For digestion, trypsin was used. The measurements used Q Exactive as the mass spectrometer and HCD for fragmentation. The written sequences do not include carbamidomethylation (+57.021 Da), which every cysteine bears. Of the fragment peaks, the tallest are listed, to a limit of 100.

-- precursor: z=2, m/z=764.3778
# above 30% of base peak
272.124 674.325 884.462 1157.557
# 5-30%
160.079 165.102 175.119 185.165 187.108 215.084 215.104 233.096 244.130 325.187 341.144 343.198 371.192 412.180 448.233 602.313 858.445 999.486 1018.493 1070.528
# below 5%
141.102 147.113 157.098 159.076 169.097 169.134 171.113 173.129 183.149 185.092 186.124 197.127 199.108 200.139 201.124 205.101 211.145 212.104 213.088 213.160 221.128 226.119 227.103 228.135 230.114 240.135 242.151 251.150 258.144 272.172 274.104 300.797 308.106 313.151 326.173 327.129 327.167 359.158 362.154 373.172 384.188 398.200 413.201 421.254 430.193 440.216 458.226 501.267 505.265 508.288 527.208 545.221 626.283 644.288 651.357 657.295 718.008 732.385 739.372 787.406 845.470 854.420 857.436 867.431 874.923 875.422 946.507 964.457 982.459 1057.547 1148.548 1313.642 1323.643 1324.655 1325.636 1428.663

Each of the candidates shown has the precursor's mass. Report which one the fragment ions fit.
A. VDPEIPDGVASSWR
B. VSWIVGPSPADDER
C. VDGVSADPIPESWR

Choose C, VDGVSADPIPESWR. Compare the matched b and y ions: 5 for A, 3 for B and 16 for C.

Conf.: confident
Labelled peaks: 157.098 -> internal-GV | 159.076 -> internal-SA | 175.119 -> y1 | 183.149 -> internal-PI-CO | 185.092 -> internal-DP-CO | 187.108 -> a2 | 199.108 -> internal-PE-CO | 211.145 -> internal-PI | 213.088 -> internal-DP | 215.104 -> b2 | 227.103 -> internal-PE | 240.135 -> internal-VSA-H2O | 244.130 -> a3 | 258.144 -> internal-VSA | 272.124 -> b3 | 274.104 -> internal-SAD | 326.173 -> internal-DPI | 343.198 -> a4 | 359.158 -> internal-DGVS | 371.192 -> b4 | 373.172 -> internal-VSAD | 440.216 -> b5-H2O | 448.233 -> y3 | 458.226 -> b5 | 626.283 -> b7-H2O | 644.288 -> b7 | 657.295 -> y5-NH3 | 674.325 -> y5 | 787.406 -> y6 | 854.420 -> b9 | 867.431 -> y7-NH3 | 884.462 -> y7 | 982.459 -> y8-NH3 | 999.486 -> y8 | 1070.528 -> y9 | 1157.557 -> y10 | 1313.642 -> y12 | 1428.663 -> y13